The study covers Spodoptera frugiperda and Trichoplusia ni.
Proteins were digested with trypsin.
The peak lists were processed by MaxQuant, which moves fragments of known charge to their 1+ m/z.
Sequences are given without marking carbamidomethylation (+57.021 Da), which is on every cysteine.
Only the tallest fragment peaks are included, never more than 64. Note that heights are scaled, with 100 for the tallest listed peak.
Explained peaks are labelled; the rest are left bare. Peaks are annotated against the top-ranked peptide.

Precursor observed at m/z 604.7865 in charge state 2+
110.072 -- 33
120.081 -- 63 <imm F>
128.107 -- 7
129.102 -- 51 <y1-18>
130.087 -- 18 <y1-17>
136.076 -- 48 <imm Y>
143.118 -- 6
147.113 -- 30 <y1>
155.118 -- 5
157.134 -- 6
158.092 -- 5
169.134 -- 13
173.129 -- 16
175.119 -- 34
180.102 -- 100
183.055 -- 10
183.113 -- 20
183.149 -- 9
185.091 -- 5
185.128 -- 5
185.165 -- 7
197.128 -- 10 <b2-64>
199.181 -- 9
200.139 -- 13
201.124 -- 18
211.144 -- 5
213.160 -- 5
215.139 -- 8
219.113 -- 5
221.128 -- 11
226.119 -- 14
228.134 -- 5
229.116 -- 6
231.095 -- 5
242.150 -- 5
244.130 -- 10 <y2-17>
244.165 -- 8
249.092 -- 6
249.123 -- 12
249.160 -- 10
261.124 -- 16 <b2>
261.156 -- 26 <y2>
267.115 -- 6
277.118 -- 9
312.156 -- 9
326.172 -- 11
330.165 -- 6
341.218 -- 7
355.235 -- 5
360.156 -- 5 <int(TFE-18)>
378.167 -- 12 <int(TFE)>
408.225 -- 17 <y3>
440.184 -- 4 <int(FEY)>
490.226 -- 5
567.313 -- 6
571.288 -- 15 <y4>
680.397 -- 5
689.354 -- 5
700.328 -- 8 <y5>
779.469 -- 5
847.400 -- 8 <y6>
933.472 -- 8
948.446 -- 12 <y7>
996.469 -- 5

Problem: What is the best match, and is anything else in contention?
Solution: LM(+15.99)TFEYFNK
Match probability: 99%

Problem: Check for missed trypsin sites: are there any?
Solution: Missed sites: 0.